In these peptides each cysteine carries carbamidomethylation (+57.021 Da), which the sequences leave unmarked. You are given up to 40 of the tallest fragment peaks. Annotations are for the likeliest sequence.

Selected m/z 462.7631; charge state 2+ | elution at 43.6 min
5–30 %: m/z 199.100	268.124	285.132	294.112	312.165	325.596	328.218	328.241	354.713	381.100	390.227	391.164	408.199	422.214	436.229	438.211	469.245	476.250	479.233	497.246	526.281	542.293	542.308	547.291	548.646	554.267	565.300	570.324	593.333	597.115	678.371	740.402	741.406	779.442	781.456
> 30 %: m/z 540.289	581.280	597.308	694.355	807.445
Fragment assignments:
m/z 328.218: y3 +PIV
m/z 593.333: y6 +HAG
m/z 740.402: y7 +F
m/z 469.245: b4
m/z 540.289: b5 +A
m/z 597.308: b6 +G
m/z 694.355: b7 +P
m/z 807.445: b8 +I
Peptide call: AIFHAGPIV, 99%
Modifications: none
Molecular formula: C45H69N11O10
Monoisotopic mass: 923.5229 Da
Bond coverage: 7 of 8
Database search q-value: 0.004
Protein match: L(+)-tartrate dehydratase subunit beta (ttdB, Q8XBK5)
Location: 55-63
Organism: Escherichia coli
Neutral mass: 923.512 Da
Specificity: one end was not made by the enzyme
Order not fixed by the main ion series: A1-I2

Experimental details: Digestion: trypsin.